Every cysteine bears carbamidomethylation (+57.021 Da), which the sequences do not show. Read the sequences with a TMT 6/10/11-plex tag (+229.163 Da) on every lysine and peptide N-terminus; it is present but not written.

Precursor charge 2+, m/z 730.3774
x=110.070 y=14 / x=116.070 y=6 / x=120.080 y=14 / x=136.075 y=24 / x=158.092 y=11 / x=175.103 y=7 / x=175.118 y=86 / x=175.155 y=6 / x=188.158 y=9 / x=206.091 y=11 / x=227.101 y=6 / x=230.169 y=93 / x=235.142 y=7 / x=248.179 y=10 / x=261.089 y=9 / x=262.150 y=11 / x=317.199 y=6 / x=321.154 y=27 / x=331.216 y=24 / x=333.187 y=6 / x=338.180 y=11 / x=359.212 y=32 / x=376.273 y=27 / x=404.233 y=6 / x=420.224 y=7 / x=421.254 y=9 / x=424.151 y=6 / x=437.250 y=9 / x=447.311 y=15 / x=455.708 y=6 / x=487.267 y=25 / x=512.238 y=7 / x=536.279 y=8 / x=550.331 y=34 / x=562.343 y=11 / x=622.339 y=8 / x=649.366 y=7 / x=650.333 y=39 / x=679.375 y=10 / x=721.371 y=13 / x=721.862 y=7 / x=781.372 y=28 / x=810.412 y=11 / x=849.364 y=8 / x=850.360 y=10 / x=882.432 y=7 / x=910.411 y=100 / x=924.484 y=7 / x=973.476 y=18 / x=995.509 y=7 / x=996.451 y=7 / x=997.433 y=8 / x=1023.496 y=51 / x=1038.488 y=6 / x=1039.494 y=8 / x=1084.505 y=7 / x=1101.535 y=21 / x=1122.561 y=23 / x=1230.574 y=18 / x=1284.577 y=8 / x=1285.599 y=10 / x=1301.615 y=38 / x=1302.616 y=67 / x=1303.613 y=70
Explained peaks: y1+ +R = 175.12 | y2+ +Y = 338.18 | y3+ +V = 437.25 | y4+ +L = 550.33 | y5+ +E = 679.38 | y6+ +M = 810.41 | y7+ +Y = 973.48 | y8+ +Q = 1101.54 | b1+ +E = 359.21 | b2+ +Q = 487.27 | b3+ +Y = 650.33 | b4+ +M = 781.37 | b5+ +E = 910.41 | b6+ +L = 1023.50 | b7+ +V = 1122.56 | y1-NH3+ = 158.09 | y2-NH3+ = 321.15 | y3-NH3+ = 420.22 | y8-NH3+ = 1084.51 | a1+ = 331.22 | a3+ = 622.34 | p-H2O++ = 721.37 | p-NH3++ = 721.86 | internal ME = 261.09 | internal YME = 424.15 | imm Y = 136.08 | intact tag = 230.17
Candidate: EQYMELVYR (confident, 99%)
Precursor error: +1.5 ppm | Share of listed intensity explained: 60% | Cleavages seen: 8 of 8 | Organism: Mus musculus | Stretches of unproven order: none

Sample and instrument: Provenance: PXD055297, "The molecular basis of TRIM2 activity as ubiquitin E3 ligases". The study's record names Homo sapiens and Mus musculus. Experimental condition: method: TMT isobaric labelling, high pH reversed-phase fractionation, nanoLC-MS/MS DDA; fraction: fraction 10. Proteins were digested with trypsin. Fragmentation was carried out by HCD.